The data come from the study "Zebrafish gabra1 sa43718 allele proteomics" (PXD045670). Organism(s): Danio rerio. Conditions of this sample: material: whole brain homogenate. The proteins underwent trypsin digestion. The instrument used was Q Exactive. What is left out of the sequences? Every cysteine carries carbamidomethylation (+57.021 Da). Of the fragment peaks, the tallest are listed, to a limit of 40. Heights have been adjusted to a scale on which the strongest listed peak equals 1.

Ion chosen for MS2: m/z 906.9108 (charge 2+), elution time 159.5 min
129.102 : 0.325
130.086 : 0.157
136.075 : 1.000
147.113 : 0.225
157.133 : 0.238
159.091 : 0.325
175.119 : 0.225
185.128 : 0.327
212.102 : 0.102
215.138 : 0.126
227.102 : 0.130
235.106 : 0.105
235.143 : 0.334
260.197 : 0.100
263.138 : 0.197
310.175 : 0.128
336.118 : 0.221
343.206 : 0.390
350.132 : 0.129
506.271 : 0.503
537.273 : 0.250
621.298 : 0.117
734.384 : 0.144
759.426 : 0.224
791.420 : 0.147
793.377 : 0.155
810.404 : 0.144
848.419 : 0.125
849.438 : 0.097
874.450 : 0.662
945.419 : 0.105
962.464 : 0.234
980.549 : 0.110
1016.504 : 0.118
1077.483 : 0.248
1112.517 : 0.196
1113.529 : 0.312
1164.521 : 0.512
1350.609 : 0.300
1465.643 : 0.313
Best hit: IAYDWSDNNLDYPAR
Est. probability: 99%
Chemical formula: C81H113N21O27 | Monoisotopic mass: 1811.8115 Da | Intensity explained: 53% | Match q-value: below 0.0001 | Source protein: Periplakin isoform X1 (ppl, A0AC58IPA3)
Peaks accounted for:
175.119  y1
343.206  y3
506.271  y4
621.298  y5
734.384  y6
848.419  y7
962.464  y8
1077.483  y9
1164.521  y10
1350.609  y11
1465.643  y12
185.128  b2
157.133  a2
235.106  int. AY
350.132  int. AYD
136.075  Y immonium
159.091  W immonium